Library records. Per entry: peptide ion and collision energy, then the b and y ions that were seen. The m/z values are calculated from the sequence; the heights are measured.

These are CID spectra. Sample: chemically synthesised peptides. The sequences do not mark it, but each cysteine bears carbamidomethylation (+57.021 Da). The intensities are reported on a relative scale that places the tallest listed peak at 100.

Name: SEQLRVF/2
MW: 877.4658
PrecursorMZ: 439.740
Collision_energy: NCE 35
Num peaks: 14
166.086 23 y1
217.082 45 b2
265.155 17 y2
307.666 4 b5++
331.703 37 y5++
345.140 18 b3
357.201 10 b6++
396.224 5 y6++
421.256 39 y3
458.225 10 b4
534.340 43 y4
614.326 28 b5
662.398 100 y5
713.394 48 b6

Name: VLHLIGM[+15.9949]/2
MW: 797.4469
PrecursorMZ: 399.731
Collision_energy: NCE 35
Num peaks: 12
166.053 26 y1
213.160 7 b2
223.075 85 y2
293.655 1 y5++
336.159 17 y3
350.219 19 b3
449.243 9 y4
463.303 34 b4
576.387 100 b5
586.302 23 y5
633.408 40 b6
699.386 8 y6

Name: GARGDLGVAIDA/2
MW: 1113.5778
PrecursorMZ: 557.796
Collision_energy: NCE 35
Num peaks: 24
205.082 17 y2
285.167 3 b3
314.164 6 b7++
318.166 11 y3
342.188 4 b4
363.698 2 b8++
389.203 19 y4
399.217 34 b9++
455.759 81 b10++
457.215 34 b5
488.271 7 y5
493.767 7 y10++
513.272 100 b11++
529.285 33 y11++
545.293 17 y6
570.299 7 b6
627.321 6 b7
658.377 13 y7
726.389 49 b8
773.404 7 y8
797.426 54 b9
830.425 5 y9
910.510 44 b10
986.527 1 y10

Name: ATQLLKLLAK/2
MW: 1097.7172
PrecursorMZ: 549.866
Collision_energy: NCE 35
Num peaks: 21
173.092 3 b2
218.150 21 y2
301.151 18 b3
331.234 15 y3
343.252 3 y6++
399.794 3 y7++
414.235 29 b4
441.295 2 b8++
444.318 46 y4
463.823 72 y8++
476.813 5 b9++
514.347 43 y9++
527.319 28 b5
572.413 62 y5
655.414 6 b6
685.497 100 y6
768.498 22 b7
798.581 85 y7
881.582 37 b8
926.640 32 y8
952.619 36 b9

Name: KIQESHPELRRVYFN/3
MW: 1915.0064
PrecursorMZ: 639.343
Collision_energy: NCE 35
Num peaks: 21
242.186 3 b2
427.735 1 y6++
484.277 18 y7++
499.287 2 b4
531.783 1 b9++
548.799 1 y8++
586.320 4 b5
597.325 14 y9++
609.833 4 b10++
665.854 3 y10++
687.884 1 b11++
698.362 1 y5
709.370 22 y11++
723.378 4 b6
773.892 27 y12++
818.950 1 b13++
820.431 11 b7
837.921 100 y13++
892.484 3 b14++
894.463 82 y14++
949.474 10 b8

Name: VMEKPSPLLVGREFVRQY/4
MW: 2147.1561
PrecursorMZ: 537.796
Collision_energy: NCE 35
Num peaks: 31
182.081 4 y1
231.116 6 b2
356.692 5 y5++
360.159 2 b3
385.199 18 b7++
422.903 11 y10+++
441.741 16 b8++
466.241 1 y3
479.603 1 b13+++
488.254 3 b4
492.949 13 y12+++
498.283 12 b9++
521.960 2 y13+++
527.775 17 y8++
528.625 16 b14+++
547.818 2 b10++
554.310 2 y14+++
577.309 73 y9++
585.307 3 b5
597.009 8 y15+++
633.851 69 y10++
640.023 100 y16+++
656.368 1 b17+++
672.339 4 b6
683.703 76 y17+++
690.393 11 y11++
738.920 2 y12++
830.962 23 y14++
882.475 10 b8
895.010 3 y15++
995.559 3 b9

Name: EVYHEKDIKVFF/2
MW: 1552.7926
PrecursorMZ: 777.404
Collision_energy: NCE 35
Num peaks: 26
313.155 11 y2
392.182 2 b3
412.223 4 y3
448.766 2 y7++
507.748 9 b8++
513.287 3 y8++
529.241 8 b4
540.318 8 y4
571.796 19 b9++
581.816 9 y9++
621.330 54 b10++
653.402 17 y5
658.283 11 b5
663.348 20 y10++
694.864 100 b11++
712.882 9 y11++
768.429 73 y6
786.378 3 b6
896.524 7 y7
901.405 14 b7
1014.489 15 b8
1025.567 8 y8
1142.584 13 b9
1162.625 4 y9
1241.652 11 b10
1325.689 1 y10

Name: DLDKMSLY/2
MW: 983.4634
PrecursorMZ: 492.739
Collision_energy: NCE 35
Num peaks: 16
182.081 48 y1
229.118 29 b2
295.165 10 y2
344.145 6 b3
345.660 2 b6++
378.683 3 y6++
382.197 3 y3
402.202 6 b7++
435.225 3 y7++
472.240 5 b4
513.238 5 y4
603.281 5 b5
641.333 11 y5
690.313 10 b6
756.360 100 y6
803.397 84 b7

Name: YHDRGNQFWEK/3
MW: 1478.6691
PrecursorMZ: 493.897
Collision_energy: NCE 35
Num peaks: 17
147.113 3 y1
276.155 3 y2
301.130 26 b2
372.165 3 b6++
416.156 3 b3
436.194 11 b7++
462.235 5 y3
509.728 10 b8++
532.767 12 y8++
572.258 1 b4
590.281 100 y9++
602.768 23 b9++
609.303 8 y4
658.810 51 y10++
667.289 34 b10++
871.381 2 b7
1018.449 3 b8

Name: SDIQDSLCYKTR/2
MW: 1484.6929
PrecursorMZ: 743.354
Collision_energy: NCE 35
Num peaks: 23
276.167 7 y2
316.150 5 b3
404.262 9 y3
444.209 3 b4
464.239 4 y7++
521.753 4 y8++
559.236 8 b5
567.325 15 y4
585.782 24 y9++
642.324 100 y10++
646.268 3 b6
699.838 4 y11++
727.356 32 y5
759.352 2 b7
840.440 15 y6
919.383 2 b8
927.472 52 y7
1042.499 50 y8
1082.446 2 b9
1170.557 14 y9
1210.541 1 b10
1283.641 1 y10
1311.589 3 b11